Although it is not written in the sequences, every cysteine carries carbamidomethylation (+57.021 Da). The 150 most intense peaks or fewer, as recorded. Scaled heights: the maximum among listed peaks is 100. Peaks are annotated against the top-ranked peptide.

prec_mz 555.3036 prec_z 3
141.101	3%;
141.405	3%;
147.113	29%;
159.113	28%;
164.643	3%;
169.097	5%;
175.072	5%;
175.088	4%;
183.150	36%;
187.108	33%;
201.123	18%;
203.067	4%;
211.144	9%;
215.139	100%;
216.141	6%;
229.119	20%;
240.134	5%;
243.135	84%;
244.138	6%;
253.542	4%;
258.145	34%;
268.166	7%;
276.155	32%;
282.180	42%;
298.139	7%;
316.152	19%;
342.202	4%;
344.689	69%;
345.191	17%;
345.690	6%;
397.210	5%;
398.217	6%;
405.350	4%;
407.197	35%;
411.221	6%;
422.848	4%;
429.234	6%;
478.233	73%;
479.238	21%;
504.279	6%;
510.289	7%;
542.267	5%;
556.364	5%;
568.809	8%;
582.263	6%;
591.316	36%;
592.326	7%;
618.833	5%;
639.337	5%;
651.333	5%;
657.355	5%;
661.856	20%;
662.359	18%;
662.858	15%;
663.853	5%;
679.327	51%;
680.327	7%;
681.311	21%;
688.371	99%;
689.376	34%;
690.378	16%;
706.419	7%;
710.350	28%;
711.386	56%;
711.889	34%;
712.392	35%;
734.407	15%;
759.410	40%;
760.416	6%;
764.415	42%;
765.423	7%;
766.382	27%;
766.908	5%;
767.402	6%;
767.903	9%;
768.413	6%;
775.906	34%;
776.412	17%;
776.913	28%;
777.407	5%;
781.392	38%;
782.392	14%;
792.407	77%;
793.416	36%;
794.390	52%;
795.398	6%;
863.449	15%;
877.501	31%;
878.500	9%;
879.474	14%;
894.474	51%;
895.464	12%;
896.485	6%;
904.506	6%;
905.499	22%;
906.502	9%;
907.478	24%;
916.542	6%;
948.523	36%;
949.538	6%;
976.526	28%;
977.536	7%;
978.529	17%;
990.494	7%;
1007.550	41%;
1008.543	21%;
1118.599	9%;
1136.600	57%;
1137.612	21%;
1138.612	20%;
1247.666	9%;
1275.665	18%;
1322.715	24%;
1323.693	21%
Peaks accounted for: no ion series assigned
Putative peptide: unassigned
Measured neutral mass: 1662.889 Da

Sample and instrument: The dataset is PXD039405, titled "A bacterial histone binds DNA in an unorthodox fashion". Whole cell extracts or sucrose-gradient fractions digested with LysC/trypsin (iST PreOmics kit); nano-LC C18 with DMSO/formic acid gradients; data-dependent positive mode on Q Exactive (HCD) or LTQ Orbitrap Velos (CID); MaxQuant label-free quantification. Sample details: organism: Bdellovibrio bacteriovorus; material: cells; extract: whole cell extract; method: Q Exactive, HCD, 120 min gradient. The enzyme used for digestion was trypsin. Fragmented using HCD.